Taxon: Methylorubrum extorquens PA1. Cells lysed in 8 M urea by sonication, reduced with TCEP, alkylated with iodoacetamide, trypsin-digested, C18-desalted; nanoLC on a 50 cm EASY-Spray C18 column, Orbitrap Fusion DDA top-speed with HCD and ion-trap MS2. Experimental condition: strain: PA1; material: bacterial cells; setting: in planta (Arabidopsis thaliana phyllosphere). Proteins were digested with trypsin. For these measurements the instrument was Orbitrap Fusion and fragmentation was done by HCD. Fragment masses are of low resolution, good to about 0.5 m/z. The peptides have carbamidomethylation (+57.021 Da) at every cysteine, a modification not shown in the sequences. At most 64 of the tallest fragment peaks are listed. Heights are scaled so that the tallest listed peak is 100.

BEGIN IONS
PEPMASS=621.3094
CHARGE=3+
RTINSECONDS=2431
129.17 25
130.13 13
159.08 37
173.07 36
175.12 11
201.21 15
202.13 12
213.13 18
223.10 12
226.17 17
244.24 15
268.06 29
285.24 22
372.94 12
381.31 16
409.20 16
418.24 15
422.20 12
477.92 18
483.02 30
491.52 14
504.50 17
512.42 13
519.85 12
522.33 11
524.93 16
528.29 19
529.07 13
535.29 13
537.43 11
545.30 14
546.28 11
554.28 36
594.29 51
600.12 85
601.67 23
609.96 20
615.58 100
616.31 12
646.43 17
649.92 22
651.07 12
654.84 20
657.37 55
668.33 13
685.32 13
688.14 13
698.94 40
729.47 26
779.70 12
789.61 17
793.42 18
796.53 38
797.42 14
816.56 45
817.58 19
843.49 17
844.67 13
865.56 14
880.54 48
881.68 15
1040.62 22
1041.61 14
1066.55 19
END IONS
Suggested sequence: QRPGDNKWSM(ox)TIWAR
Reliability: high
Alternative assignments: none close
Mods: oxidation on M10
Chemical formula: C81H124N26O23S
Precursor mass error: +0.6 ppm
Bond coverage: 9 of 14
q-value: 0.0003
Residues the ladder does not order: Q1-R2, P3-D5, I12-A14
Peak annotations:
615.58	prec-H2O+++
880.54	y7
796.53	b7
159.08	Imm-W
554.28	b5
483.02	b8-H2O++
285.24	b2
654.84	y10++
1066.55	y8
528.29	y4-NH3
793.42	y6
646.43	y5
789.61	y13++
881.68	y7 iso1
545.30	y4
797.42	b7 iso1
668.33	b6
535.29	b9++
175.12	y1